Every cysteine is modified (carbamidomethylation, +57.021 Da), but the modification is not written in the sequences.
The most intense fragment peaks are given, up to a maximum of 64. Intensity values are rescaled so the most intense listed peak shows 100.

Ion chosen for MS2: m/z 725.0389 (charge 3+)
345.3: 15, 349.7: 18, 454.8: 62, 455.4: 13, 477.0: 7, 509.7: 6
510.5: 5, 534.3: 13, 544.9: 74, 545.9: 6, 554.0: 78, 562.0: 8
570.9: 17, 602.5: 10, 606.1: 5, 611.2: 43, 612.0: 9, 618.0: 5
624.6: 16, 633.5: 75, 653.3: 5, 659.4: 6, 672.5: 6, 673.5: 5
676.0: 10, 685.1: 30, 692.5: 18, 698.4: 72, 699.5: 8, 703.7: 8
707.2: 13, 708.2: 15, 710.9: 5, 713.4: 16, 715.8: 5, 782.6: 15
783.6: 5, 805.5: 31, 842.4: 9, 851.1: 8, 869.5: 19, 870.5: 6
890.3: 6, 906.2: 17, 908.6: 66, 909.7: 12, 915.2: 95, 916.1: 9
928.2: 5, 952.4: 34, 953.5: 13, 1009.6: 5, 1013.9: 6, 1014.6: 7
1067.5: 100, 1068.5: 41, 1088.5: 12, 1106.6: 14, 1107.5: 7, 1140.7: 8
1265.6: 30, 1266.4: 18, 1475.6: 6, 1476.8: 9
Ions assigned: y(3) +PTK at 345.3; y(6) +PQQ at 698.4; y(6)(2+) at 349.7; y(8) +PL at 908.6; y(8)(2+) at 454.8; y(9) +T at 1009.6; y(10) +P at 1106.6; y(10)(2+) at 554.0; y(11)(2+) +D at 611.2; y(12)(2+) +F at 685.1; b(6) at 692.5; b(7) +I at 805.5; b(8) +F at 952.4; b(8)(2+) at 477.0; b(9) +D at 1067.5; b(9)(2+) at 534.3; b(11) +PT at 1265.6; b(11)(2+) at 633.5; b(13) +PL at 1475.6; b(15)(2+) +PQ at 851.1; b(16)(2+) +Q at 915.2; b(18)(2+) +PT at 1013.9; y(10)-H2O(2+) at 544.9; y(11)-H2O(2+) at 602.5; y(12)-H2O(2+) at 676.0; y(16)-H2O(2+) at 928.2; b(11)-H2O(2+) at 624.6; b(16)-H2O(2+) at 906.2; b(15)-H2O(2+) or b(15)-NH3(2+) at 842.4; y(6) iso1 at 699.5; y(8) iso1 at 909.7; b(8) iso1 at 953.5; b(9) iso1 at 1068.5; y(10) iso1 at 1107.5; b(11) iso1 at 1266.4
Ranked matches:
#1 RSGEFDIFDPTPLPQQPTK 0.99
Error: +4.5 ppm
Intensity explained: 81%
Cleavages seen: 10 of 18
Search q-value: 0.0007
Species: Trypanosoma brucei
Measured neutral mass: 2172.095 Da
Residues the ladder does not order: R1-D6, P12-L13, P14-Q15, P17-T18

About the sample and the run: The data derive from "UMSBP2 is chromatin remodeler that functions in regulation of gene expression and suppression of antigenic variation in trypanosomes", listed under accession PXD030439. Sample species: Trypanosoma brucei. The proteins were cleaved with trypsin. Fragmentation by CID; spectra measured on LTQ Orbitrap. Fragment tolerance: 0.5 m/z.